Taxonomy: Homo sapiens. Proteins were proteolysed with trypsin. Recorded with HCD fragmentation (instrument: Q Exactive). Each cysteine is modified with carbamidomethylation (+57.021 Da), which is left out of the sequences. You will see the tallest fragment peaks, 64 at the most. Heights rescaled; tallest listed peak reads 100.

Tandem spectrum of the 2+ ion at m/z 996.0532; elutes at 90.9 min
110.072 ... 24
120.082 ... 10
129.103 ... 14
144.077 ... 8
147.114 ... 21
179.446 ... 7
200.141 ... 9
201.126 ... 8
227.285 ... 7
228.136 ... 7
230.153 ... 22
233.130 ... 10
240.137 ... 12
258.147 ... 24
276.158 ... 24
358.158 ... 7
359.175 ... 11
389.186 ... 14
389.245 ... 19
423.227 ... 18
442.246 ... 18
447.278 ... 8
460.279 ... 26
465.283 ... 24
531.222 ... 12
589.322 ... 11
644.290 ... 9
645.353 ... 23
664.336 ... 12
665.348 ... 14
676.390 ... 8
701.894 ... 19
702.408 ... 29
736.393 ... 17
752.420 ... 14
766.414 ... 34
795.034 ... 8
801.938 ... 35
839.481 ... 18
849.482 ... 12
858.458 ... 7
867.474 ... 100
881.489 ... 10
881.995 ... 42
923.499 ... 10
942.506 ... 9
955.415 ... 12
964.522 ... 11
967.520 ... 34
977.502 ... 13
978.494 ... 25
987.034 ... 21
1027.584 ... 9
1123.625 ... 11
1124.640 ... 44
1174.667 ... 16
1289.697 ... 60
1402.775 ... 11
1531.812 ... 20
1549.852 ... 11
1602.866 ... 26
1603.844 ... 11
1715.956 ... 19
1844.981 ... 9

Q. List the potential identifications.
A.
- VEGRPGASLPPLDLQ[Deamidated]ALEK	99%

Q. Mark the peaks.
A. 129.103 y1-H2O, 147.114 y1, 201.126 a2, 258.147 a3, 276.158 y2, 389.245 y3, 423.227 int PPLD, 442.246 b4, 460.279 y4, 589.322 y5, 645.353 b13++, 701.894 b14++, 702.408 y6, 736.393 b8-H2O, 766.414 b15++, 801.938 b16++, 839.481 a9, 849.482 b17-H2O++, 867.474 b9, 881.995 y17++, 964.522 b10, 987.034 precursor-H2O++, 1027.584 y9, 1124.640 y10, 1174.667 b12, 1289.697 b13, 1402.775 b14, 1531.812 b15, 1549.852 y15, 1602.866 b16, 1715.956 b17, 1844.981 b18

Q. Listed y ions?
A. y1, y2, y3, y4, y5, y6, y9, y10, y15 and y17.